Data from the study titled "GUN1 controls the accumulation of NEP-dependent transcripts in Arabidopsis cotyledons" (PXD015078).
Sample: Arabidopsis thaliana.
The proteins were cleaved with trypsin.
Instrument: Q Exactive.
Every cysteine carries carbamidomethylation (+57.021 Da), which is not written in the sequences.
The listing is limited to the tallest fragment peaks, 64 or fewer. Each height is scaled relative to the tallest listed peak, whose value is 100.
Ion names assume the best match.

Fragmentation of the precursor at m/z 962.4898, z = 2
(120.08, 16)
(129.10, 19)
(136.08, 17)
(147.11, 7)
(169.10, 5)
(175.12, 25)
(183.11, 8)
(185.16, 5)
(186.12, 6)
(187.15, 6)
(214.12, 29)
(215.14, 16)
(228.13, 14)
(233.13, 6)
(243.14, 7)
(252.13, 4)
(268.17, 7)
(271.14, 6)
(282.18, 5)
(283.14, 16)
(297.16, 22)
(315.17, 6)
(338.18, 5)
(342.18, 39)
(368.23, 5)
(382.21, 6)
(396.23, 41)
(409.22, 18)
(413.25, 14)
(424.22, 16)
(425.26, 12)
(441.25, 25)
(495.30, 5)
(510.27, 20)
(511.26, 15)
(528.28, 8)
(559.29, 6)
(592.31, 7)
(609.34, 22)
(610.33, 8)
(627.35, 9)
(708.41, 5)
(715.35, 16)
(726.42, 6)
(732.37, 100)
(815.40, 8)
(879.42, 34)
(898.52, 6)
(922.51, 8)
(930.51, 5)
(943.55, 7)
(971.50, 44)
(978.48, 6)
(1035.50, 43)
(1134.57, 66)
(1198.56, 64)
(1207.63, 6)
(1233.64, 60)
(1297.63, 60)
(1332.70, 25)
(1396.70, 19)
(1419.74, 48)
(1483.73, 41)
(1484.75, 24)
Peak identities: 136.08 -> Y immonium, 175.12 -> y1, 186.12 -> VN-CO internal, 214.12 -> VN internal, 228.13 -> b3, 271.14 -> GVN internal, 338.18 -> y2, 342.18 -> b4, 409.22 -> y3, 413.25 -> a5, 424.22 -> b5-NH3, 441.25 -> b5, 510.27 -> b6-H2O, 511.26 -> b6-NH3, 528.28 -> b6, 609.34 -> b7-H2O, 610.33 -> b7-NH3, 627.35 -> b7, 708.41 -> b8-H2O, 715.35 -> y6-NH3, 726.42 -> b8, 732.37 -> y6, 879.42 -> y7, 971.50 -> y9-CH4SO, 978.48 -> y8, 1035.50 -> y9, 1134.57 -> y10-CH4SO, 1198.56 -> y10, 1233.64 -> y11-CH4SO, 1297.63 -> y11, 1332.70 -> y12-CH4SO, 1396.70 -> y12, 1419.74 -> y13-CH4SO, 1483.73 -> y13
Proposed peptides:
* AGVNVSVVYGVM[Oxidation]PPEAYR, 0.99
Precursor mass error: +4.7 ppm | Cleavages seen: 13 of 17 | Residues the ladder does not order: A1-V3, P13-E15